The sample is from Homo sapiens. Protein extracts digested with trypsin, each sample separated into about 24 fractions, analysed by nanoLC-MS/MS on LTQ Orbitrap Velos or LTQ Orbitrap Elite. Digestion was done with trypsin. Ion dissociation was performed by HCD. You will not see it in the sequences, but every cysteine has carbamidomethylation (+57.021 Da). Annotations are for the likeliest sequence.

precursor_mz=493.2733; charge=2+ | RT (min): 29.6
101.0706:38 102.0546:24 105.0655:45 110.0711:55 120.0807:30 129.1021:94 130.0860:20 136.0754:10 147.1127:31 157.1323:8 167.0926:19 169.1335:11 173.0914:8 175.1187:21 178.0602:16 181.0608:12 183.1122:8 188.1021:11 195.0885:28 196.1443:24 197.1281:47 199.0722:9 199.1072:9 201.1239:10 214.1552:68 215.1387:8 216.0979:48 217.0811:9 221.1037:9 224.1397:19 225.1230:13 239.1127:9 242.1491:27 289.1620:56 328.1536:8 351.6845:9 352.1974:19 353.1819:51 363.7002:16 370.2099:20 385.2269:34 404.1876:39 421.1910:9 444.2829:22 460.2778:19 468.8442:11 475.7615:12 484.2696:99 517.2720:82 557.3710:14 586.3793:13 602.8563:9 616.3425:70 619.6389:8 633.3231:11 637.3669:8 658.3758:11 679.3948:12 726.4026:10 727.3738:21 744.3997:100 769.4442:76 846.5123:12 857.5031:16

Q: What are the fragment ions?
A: 744.3997 y6, 484.2696 precursor-H2O++, 517.2720 y4, 616.3425 y5, 214.1552 a2, 289.1620 y2, 353.1819 b3-NH3, 404.1876 y3, 101.0706 a1, 242.1491 b2, 175.1187 y1, 727.3738 y6-NH3, 370.2099 b3, 224.1397 b2-H2O, 352.1974 b3-H2O, 363.7002 y6-H2O++, 225.1230 b2-NH3

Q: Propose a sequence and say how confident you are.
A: QLQVLDNR (99%)

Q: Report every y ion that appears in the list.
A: y1, y2, y3, y4, y5 and y6.